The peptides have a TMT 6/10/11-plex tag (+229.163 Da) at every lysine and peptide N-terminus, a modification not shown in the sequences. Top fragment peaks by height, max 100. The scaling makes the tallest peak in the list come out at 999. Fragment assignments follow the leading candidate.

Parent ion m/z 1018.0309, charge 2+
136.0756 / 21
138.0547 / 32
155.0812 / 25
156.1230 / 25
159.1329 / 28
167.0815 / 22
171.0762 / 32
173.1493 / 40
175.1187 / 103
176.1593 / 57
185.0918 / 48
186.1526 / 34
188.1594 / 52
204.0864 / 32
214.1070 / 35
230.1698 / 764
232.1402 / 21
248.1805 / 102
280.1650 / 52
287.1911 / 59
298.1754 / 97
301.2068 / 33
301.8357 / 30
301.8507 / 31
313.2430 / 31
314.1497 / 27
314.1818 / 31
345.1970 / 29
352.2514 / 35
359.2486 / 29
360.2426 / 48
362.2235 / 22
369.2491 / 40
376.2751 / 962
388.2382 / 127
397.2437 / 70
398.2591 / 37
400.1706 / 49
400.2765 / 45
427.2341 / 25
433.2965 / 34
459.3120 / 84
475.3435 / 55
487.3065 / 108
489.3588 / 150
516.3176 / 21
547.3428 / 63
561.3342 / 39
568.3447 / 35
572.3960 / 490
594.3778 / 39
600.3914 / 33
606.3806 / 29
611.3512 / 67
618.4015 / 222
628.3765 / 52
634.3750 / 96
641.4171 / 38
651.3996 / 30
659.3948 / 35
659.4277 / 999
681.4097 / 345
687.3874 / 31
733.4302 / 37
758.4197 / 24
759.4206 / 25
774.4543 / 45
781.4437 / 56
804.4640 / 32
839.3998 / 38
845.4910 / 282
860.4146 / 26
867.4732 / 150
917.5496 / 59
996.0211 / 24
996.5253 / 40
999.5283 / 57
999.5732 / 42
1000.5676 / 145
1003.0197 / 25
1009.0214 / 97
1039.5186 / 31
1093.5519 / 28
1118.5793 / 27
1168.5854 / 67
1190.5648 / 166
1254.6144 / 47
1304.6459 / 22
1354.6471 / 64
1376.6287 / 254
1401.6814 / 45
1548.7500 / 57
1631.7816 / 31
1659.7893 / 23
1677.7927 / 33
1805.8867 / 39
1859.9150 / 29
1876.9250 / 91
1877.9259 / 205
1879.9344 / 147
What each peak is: 376.2751 y1 +K, 475.3435 y2 +V, 572.3960 y3 +P, 659.4277 y4 +S, 774.4543 y5 +D, 845.4910 y6 +A, 1039.5186 y8 +GD[+21.9819], 1254.6144 y10 +SQ, 1401.6814 y11 +F, 1548.7500 y12 +F, 287.1911 b1 +G, 388.2382 b2 +T, 487.3065 b3 +V, 634.3750 b4 +F, 781.4437 b5 +F, 996.5253 b7 +SQ, 1190.5648 b9 +GD[+21.9819], 1376.6287 b11 +AD, 1659.7893 b14 +SPV, 359.2486 y1-NH3, 641.4171 y4-H2O, 360.2426 a2, 459.3120 a3, 606.3806 a4, 1631.7816 a14, 1009.0214 prec-H2O^2, 167.0815 internal SP-H2O, 185.0918 internal SP, 230.1698 cleaved tag
Potential peptides:
- GTVFFSQGDADSPVK with a sodium ion in place of a proton (+21.982 Da) (unlocalised) 0.90
From protein: Superoxide dismutase [Cu-Zn] (A0A5K5D8D9) | Precursor neutral mass: 2034.047 Da

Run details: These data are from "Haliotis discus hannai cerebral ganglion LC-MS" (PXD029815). The origin of the sample is Haliotis discus hannai. Conditions of this sample: run type: fraction series; material: cerebral ganglion; time of day: 00:00 (group D) and 12:00 (group L) mixed in TMT set. The proteins were cleaved with trypsin. The spectra come from LTQ FT, and fragmentation was by HCD.